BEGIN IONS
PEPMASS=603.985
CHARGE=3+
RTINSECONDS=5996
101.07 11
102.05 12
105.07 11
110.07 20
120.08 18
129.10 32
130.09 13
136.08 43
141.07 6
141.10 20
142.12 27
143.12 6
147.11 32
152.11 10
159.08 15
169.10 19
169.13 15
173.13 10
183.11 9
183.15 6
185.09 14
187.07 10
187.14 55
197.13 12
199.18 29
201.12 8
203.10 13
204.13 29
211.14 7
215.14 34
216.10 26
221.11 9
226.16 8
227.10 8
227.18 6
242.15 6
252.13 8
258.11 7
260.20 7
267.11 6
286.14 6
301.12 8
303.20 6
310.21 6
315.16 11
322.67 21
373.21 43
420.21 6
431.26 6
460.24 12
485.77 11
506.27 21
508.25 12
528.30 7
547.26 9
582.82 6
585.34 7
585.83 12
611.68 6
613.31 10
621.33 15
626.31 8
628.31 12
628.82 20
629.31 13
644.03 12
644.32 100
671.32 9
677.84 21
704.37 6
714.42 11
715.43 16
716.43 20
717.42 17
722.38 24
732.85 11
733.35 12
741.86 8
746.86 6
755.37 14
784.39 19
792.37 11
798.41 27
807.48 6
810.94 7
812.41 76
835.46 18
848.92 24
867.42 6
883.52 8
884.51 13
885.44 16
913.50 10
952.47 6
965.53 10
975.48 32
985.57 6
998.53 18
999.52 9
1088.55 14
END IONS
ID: LTIQEHLYPAPSSPEK
Match confidence: firm
Other candidates: none
Chemical formula: C82H128N20O26
Theoretical neutral mass: 1808.9309 Da
Explained intensity: 55%
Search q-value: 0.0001
Protein's organism: Homo sapiens
Order not shown by the fragments: P9-A10, P14-E15
Peak assignments: imm. Q (101.07), imm. E (102.05), imm. H (110.07), y1-H2O (129.10), y1-NH3 (130.09), imm. Y (136.08), int PA-CO (141.10), y1 (147.11), int PA (169.10), int PS (185.09), a2 (187.14), b2-H2O (197.13), b2 (215.14), int PE (227.10), int IQ (242.15), int QE (258.11), int EH (267.11), b3-H2O (310.21), y6²⁺ (322.67), y3 (373.21), y4 (460.24), int IQEH (508.25), y5 (547.26), y11²⁺ (613.31), y6-H2O (626.31), y6 (644.32), y12²⁺ (677.84), b6-H2O (704.37), b6 (722.38), y13-H2O²⁺ (732.85), y13-NH3²⁺ (733.35), y13²⁺ (741.86), y14²⁺ (798.41), y8 (812.41), b7 (835.46), y15²⁺ (848.92), y9 (975.48), b8 (998.53), y10 (1088.55)

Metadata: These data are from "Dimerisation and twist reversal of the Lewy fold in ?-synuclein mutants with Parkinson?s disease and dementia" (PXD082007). The sample was obtained from Homo sapiens. Protease used: trypsin. Fragmentation was done with HCD.